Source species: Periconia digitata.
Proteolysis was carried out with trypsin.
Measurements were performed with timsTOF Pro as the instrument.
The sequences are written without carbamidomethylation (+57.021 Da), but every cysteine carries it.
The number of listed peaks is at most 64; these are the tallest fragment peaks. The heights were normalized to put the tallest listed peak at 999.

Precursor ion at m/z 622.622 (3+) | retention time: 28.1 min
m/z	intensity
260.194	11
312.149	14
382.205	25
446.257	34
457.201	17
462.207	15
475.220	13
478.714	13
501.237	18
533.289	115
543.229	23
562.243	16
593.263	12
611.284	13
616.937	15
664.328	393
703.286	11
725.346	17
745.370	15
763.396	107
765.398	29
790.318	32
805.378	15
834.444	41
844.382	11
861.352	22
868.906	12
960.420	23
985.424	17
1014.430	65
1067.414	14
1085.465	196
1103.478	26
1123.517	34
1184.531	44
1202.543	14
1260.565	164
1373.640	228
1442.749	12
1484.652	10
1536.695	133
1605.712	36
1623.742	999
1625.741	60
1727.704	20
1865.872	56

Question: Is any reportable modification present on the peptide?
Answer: Modifications to report: none.

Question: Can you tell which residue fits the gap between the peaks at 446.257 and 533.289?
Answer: The separation is 87.032, consistent with serine (S) at residue mass 87.032.

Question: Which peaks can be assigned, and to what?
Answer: 260.194: y2+; 446.257: y4+; 533.289: y5+; 664.328: y6+; 763.396: y7+; 382.205: y7++; 834.444: y8+; 1123.517: y10+; 1260.565: y11+; 1373.640: y12+; 1536.695: y13+; 1623.742: y14+; 868.906: y15++; 1103.478: b9+; 1202.543: b10+; 1605.712: y14-H2O+; 312.149: b3-H2O+; 475.220: b4-H2O+; 725.346: b6-H2O+; 1014.430: b8-H2O+; 1085.465: b9-H2O+; 543.229: b9-H2O++; 1184.531: b10-H2O+; 1865.872: precursor+

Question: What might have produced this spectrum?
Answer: EISYLHCEAVMSGELK (0.99)